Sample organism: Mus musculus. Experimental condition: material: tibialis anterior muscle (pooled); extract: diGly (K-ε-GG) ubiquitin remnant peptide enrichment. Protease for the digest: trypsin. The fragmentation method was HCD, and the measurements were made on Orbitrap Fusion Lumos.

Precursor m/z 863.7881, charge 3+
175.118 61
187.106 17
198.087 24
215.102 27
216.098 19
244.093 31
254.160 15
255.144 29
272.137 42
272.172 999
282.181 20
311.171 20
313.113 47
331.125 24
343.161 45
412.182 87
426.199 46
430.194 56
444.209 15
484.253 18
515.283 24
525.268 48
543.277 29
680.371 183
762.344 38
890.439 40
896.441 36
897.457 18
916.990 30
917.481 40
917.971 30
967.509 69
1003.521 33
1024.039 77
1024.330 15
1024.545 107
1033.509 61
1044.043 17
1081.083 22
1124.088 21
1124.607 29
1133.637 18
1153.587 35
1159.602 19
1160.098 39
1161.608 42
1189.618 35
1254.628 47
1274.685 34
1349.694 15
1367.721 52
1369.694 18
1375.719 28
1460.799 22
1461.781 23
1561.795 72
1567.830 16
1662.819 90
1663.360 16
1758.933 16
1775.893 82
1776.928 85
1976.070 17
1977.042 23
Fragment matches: 175.12: y(1) +R, 272.17: y(2) +P, 484.25: y(4) +PD, 680.37: y(6) +PV, 896.44: y(8) +TD, 1033.51: y(9) +H, 1161.61: y(10) +K, 1274.69: y(11) +I, 1460.80: y(13) +SV, 916.99: y(17)++, 967.51: y(18)++ +T, 1024.04: y(19)++ +L, 1124.09: y(21)++ +SI, 215.10: b(2) +VD, 343.16: b(3) +Q, 430.19: b(4) +S, 543.28: b(5) +I, 1159.60: b(22)++, 254.16: y(2)-H2O, 255.14: y(2)-NH3, 1758.93: y(16)-NH3, 412.18: b(4)-H2O, 525.27: b(5)-H2O, 1776.93: b(17)-H2O, 187.11: a(2), 515.28: a(5), 198.09: internal-QS-H2O, 216.10: internal-QS, 244.09: internal-DQ, 313.11: internal-DQS-H2O, 331.13: internal-DQS, 444.21: internal-DQSI, 1024.55: y(19)++ isotope, 1160.10: b(22)++ isotope
Sequence: VDQSILTGESVSVIKHTDPVPDPR (secure)
Theoretical neutral mass: 2588.3446 Da
Precursor mass error: -0.8 ppm
Backbone bonds with an ion: 15 of 23
Observed mass: 2588.342 Da
Order not shown by the fragments: V1-D2, G8-V11, S12-V13, T17-D18, P19-V20, P21-D22